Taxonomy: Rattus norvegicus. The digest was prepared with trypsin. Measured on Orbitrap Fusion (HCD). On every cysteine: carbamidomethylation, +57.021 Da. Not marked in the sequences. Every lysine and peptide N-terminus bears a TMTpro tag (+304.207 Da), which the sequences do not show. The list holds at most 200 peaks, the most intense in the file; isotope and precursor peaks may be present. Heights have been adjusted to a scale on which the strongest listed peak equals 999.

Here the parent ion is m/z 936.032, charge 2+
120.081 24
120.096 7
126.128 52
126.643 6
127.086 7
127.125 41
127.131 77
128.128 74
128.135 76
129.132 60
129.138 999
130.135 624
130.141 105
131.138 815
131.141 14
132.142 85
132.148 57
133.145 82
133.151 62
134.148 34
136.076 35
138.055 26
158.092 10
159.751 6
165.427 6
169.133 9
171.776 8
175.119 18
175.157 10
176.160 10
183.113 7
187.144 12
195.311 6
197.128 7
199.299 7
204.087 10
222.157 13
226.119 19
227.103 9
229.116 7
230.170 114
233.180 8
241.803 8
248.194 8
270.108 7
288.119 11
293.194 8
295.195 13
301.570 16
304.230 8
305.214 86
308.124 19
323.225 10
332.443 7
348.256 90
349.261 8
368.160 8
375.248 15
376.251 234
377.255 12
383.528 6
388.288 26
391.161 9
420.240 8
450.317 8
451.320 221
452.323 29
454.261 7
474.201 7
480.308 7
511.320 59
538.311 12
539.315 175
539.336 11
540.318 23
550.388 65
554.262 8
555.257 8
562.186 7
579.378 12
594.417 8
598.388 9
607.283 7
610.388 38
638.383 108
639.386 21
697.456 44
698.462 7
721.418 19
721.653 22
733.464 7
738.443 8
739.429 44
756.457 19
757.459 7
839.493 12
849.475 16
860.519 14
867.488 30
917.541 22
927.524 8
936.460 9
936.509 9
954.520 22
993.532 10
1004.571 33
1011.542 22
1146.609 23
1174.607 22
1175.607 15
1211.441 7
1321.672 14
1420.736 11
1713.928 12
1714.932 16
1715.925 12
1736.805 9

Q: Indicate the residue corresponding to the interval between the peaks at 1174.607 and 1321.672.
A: Measured gap 147.065 versus residue mass 147.068: a match to phenylalanine (F).

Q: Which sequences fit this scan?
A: AYVTQSGYFVK
Confidence: 99%
Close rivals: nothing close

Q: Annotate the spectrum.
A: y_1 at 451.320; y_2 at 550.388; y_3 at 697.456; y_4 at 860.519; y_5 at 917.541; y_6 at 1004.571; b_1 at 376.251; b_2 at 539.315; b_3 at 638.383; b_4 at 739.429; b_5 at 867.488; b_6 at 954.520; b_7 at 1011.542; b_8 at 1174.607; b_9 at 1321.672; b_10 at 1420.736; b_4-H2O at 721.418; b_5-H2O at 849.475; b_7-H2O at 993.532; a_1 at 348.256; a_2 at 511.320; a_3 at 610.388; a_5 at 839.493; a_8 at 1146.609; precursor-NH3 2+ at 927.524; internal SGY at 308.124; internal GYF at 368.160; imm F at 120.081; imm Y at 136.076; whole tag at 305.214; reporter ion at 126.128; reporter ion at 127.125; reporter ion at 127.131; reporter ion at 128.128; reporter ion at 128.135; reporter ion at 129.132; reporter ion at 129.138; reporter ion at 130.135; reporter ion at 130.141; reporter ion at 131.138; reporter ion at 131.141; reporter ion at 132.142; reporter ion at 132.148; reporter ion at 133.145; reporter ion at 133.151; reporter ion at 134.148; a_1 13C at 349.261; b_1 13C at 377.255; y_1 13C at 452.323; b_2 13C at 540.318; b_3 13C at 639.386; y_3 13C at 698.462; b_8 13C at 1175.607

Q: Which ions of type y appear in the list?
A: y1, y2, y3, y4, y5 and y6.

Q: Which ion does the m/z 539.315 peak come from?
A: It is b_2 at m/z 539.315: the first 2 residues (AY), charge 1+.